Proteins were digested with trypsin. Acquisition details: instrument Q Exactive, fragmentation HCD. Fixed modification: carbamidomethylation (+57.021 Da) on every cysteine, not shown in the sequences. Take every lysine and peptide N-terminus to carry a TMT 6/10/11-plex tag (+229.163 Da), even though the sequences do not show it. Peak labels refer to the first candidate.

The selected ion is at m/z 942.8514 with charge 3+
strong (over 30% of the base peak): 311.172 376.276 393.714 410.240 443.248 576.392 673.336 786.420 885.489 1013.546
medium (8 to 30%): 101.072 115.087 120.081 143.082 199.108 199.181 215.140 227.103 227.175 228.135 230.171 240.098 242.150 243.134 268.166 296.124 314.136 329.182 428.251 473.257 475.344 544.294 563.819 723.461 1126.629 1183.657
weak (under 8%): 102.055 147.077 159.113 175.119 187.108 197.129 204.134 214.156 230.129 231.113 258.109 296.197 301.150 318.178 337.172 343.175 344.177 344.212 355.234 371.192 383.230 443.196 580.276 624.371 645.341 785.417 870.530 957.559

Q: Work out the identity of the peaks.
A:
ion	m/z
y1 +K	376.276
y2 +V	475.344
y3 +T	576.392
y4 +F	723.461
y5 +F	870.530
y6 +S	957.559
y8 +PE	1183.657
b1 +N	344.212
b2 +E	473.257
b3 +A	544.294
b4 +E	673.336
b5 +L	786.420
b6 +V	885.489
b7 +Q	1013.546
b8 +L	1126.629
y11-H2O^2	785.417
a4	645.341
internal-PE-CO	199.108
internal-LI-CO	199.181
internal-QL-CO	214.156
internal-EL-CO	215.140
internal-PE	227.103
internal-LI	227.175
internal-VQ	228.135
internal-EQ-H2O	240.098
internal-QL	242.150
internal-EL	243.134
internal-EQ	258.109
internal-PES-H2O	296.124
internal-PES	314.136
internal-QLI	355.234
internal-IEQ	371.192
imm Q	101.072
imm E	102.055
imm F	120.081
whole tag	230.171

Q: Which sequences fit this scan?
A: NEAELVQLIEQFPESFFTVK [high]

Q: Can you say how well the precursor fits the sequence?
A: Calculation gives m/z 942.8492, hence an error of +2.4 ppm.